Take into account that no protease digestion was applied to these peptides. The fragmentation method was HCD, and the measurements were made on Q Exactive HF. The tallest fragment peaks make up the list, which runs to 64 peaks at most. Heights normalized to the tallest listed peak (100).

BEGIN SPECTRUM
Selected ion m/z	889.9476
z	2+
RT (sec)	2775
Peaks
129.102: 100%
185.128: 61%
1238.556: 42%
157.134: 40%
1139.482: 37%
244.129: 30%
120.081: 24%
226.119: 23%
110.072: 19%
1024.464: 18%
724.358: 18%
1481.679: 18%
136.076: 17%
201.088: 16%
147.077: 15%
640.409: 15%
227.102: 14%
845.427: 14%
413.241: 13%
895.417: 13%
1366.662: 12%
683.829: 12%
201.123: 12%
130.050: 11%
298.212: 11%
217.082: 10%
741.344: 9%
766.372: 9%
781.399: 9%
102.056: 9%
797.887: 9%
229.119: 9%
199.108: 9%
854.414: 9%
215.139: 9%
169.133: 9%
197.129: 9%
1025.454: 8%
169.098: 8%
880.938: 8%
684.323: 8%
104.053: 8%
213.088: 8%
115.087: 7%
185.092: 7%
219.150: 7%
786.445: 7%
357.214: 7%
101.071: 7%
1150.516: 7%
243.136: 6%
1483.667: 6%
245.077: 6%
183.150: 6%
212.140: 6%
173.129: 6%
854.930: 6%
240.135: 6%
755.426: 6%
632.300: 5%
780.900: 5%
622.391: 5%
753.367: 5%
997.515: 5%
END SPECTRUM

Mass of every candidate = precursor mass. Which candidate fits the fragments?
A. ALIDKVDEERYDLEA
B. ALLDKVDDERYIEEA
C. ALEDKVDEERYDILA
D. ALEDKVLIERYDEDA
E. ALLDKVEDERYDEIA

The peptide is ALIDKVDEERYDLEA (A). The b and y ion matches total 19 for A, 16 for B, 4 for C, 4 for D and 16 for E.

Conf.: secure
Assignments:
102.056  E immonium
136.076  Y immonium
157.134  a2
185.128  b2
201.088  y2-H2O
201.123  internal ID-CO
215.139  internal LE-CO
217.082  internal DE-CO
229.119  internal ID
243.136  internal LE
244.129  internal DK
245.077  internal DE
298.212  b3
357.214  internal IDK
413.241  b4
622.391  b6-H2O
640.409  b6
683.829  y11++
724.358  b12++
741.344  y12++
755.426  b7
766.372  y6
780.900  b13++
781.399  b13++ isotope
797.887  y13++
845.427  b14++
854.414  y14++
880.938  precursor-H2O++
895.417  y7
1024.464  y8
1139.482  y9
1238.556  y10
1366.662  y11
1481.679  y12